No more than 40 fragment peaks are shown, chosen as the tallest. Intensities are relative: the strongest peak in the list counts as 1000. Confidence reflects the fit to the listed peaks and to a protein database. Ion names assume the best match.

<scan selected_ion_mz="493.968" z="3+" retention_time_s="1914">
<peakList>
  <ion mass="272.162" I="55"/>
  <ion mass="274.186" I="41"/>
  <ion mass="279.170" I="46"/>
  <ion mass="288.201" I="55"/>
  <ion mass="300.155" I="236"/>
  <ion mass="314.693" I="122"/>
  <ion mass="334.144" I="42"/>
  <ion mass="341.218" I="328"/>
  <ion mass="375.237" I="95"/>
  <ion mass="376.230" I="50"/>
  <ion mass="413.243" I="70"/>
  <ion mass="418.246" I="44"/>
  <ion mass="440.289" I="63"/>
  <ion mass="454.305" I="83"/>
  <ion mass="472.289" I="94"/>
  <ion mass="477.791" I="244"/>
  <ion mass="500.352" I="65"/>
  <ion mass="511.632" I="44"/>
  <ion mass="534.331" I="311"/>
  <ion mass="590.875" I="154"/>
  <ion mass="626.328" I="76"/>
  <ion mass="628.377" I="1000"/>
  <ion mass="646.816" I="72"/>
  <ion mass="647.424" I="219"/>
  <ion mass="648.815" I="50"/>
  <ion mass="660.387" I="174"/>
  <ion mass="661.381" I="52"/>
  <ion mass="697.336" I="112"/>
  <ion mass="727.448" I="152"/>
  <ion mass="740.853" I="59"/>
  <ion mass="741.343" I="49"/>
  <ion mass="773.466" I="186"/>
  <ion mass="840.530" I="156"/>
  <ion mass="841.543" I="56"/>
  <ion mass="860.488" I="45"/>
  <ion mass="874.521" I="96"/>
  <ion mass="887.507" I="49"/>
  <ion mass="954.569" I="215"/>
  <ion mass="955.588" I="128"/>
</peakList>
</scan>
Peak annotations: 418.25 = y(3), 628.38 = y(5), 314.69 = y(5)^2, 727.45 = y(6), 840.53 = y(7), 954.57 = y(8), 477.79 = y(8)^2, 534.33 = y(9)^2, 590.88 = y(10)^2, 647.42 = y(11)^2, 300.16 = b(3), 413.24 = b(4), 272.16 = a(3), 341.22 = internal-LIN, 440.29 = internal-INLV, 454.31 = internal-LLIN
Candidate peptides:
1. GELLINLVPLKDR	0.99
Modified residues: none; Calculated mass: 1478.8821 Da; Intensity explained: 67%; Backbone bonds with an ion: 8 of 12; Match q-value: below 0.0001; From protein: RND transporter, hydrophobe/amphiphile efflux-1 (HAE1) family (MXAN_2967, Q1D847); Stretches of unproven order: G1-E2, P9-L10, K11-R13

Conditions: The sample under study is from Myxococcus xanthus DK 1622. Recorded for this sample: strain: DK1622 background; material: cells. The proteins underwent trypsin digestion. Measured on Orbitrap Exploris 480 (HCD).